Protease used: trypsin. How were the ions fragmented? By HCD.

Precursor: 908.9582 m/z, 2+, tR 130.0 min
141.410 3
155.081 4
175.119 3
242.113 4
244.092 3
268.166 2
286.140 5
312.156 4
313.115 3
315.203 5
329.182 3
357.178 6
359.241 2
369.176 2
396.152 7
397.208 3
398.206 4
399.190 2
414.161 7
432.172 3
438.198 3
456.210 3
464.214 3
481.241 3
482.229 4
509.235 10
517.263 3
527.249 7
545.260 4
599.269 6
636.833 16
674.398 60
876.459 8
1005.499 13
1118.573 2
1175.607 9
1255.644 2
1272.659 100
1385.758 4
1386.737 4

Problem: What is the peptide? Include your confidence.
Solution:
1. GDASTLPGIESDPFAALR (99%)

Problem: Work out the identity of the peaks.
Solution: internal PG (155.08) | y1 (175.12) | b3 (244.09) | internal LPG (268.17) | b4-H2O (313.12) | y3 (359.24) | internal PGIE (397.21) | b5-H2O (414.16) | b5 (432.17) | a6 (517.26) | b6-H2O (527.25) | b6 (545.26) | internal PGIESD (599.27) | y12 2+ (636.83) | y6 (674.40) | y8 (876.46) | y9 (1005.50) | y11 (1175.61) | y12-NH3 (1255.64) | y12 (1272.66)